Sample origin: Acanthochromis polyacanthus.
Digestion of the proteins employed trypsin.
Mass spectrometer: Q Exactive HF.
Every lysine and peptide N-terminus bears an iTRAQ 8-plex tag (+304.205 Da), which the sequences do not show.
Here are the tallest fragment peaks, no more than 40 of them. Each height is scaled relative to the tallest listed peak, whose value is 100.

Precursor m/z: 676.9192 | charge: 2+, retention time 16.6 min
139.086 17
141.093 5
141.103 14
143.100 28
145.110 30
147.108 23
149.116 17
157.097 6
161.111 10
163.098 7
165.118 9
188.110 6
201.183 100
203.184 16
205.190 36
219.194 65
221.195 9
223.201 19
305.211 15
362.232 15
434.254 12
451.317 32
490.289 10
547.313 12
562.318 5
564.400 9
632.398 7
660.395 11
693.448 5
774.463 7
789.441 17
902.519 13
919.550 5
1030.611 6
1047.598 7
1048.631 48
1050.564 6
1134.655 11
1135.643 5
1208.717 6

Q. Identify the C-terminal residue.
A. K (lysine).

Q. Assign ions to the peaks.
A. 451.317 is y1 | 564.400 is y2 | 693.448 is y3 | 362.232 is b1 | 490.289 is b2 | 547.313 is b3 | 660.395 is b4 | 789.441 is b5 | 902.519 is b6 | 632.398 is a4 | 305.211 is cleaved tag

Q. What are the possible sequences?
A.
1. GQGIEIK: 99%

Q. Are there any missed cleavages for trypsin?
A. Missed sites: 0.

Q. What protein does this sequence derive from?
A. Neuronal growth regulator 1 (A0A3Q1FGQ1), residues 281 to 287 (not unique: other genes encoding it, 8).